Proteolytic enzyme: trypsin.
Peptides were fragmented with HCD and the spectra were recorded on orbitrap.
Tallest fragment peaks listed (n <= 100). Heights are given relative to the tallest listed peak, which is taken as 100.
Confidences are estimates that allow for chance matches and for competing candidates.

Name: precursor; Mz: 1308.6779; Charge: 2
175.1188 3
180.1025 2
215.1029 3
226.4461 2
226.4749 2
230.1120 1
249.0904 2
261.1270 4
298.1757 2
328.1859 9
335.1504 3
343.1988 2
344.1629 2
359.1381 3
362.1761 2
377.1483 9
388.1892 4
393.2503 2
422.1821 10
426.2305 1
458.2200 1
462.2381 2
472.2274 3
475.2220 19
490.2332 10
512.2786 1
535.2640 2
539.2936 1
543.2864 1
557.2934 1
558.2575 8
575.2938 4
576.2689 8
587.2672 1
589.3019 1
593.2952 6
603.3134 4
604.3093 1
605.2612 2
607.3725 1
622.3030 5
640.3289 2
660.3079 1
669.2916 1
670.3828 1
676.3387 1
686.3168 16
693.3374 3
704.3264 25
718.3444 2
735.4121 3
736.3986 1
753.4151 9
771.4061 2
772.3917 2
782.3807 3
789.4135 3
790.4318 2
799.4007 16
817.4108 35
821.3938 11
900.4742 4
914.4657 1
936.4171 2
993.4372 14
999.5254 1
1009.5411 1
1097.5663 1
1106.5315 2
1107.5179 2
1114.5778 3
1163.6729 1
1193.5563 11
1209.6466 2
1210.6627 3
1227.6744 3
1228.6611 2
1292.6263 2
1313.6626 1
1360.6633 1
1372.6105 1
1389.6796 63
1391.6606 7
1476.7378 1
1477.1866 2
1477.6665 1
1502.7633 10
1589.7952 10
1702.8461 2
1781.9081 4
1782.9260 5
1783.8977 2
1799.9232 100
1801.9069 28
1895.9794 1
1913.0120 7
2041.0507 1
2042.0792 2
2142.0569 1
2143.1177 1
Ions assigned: none made
Likeliest peptide: none found
Observed mass: 2615.341 Da